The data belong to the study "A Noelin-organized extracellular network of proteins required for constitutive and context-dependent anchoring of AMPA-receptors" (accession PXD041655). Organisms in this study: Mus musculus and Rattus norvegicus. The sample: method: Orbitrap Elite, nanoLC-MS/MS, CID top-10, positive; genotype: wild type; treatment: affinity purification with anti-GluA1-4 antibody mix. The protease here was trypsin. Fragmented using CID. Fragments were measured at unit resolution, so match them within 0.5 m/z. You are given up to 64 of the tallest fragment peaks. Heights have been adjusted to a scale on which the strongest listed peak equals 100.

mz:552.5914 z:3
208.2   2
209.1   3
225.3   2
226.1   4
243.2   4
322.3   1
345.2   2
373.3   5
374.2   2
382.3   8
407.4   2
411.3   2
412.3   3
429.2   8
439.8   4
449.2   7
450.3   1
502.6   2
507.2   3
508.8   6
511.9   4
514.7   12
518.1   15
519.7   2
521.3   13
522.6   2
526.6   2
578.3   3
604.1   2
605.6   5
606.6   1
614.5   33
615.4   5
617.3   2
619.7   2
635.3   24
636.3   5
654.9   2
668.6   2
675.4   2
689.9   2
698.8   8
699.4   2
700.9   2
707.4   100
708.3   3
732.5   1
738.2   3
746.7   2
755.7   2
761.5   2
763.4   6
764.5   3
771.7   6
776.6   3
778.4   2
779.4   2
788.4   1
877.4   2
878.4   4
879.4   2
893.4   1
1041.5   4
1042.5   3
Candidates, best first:
#1 NKWWYDKGEC[+71.0371]GAK - 0.70
#2 none of these - 0.30
Observed mass: 1654.752 Da
Ions assigned:
208.2   2 none
209.1   3 none
225.3   2 none
226.1   4 b_2-NH3
243.2   4 b_2
322.3   1 none
345.2   2 none
373.3   5 none
374.2   2 none
382.3   8 y_7(2+)
407.4   2 none
411.3   2 b_3-H2O
412.3   3 b_3-NH3
429.2   8 b_3
439.8   4 y_8(2+)
449.2   7 y_4
450.3   1 y_4 M+1
502.6   2 none
507.2   3 none
508.8   6 none
511.9   4 none
514.7   12 y_12(3+)
518.1   15 none
519.7   2 none
521.3   13 y_9(2+)
522.6   2 none
526.6   2 none
578.3   3 y_5
604.1   2 none
605.6   5 none
606.6   1 none
614.5   33 y_10(2+)
615.4   5 none
617.3   2 none
619.7   2 none
635.3   24 y_6
636.3   5 y_6 M+1
654.9   2 none
668.6   2 none
675.4   2 none
689.9   2 none
698.8   8 y_11-NH3(2+) or y_11-H2O(2+)
699.4   2 none
700.9   2 none
707.4   100 y_11(2+)
708.3   3 none
732.5   1 none
738.2   3 none
746.7   2 none
755.7   2 none
761.5   2 none
763.4   6 y_7
764.5   3 y_7 M+1
771.7   6 none
776.6   3 none
778.4   2 b_5
779.4   2 none
788.4   1 none
877.4   2 none
878.4   4 y_8
879.4   2 y_8 M+1
893.4   1 b_6
1041.5   4 y_9
1042.5   3 y_9 M+1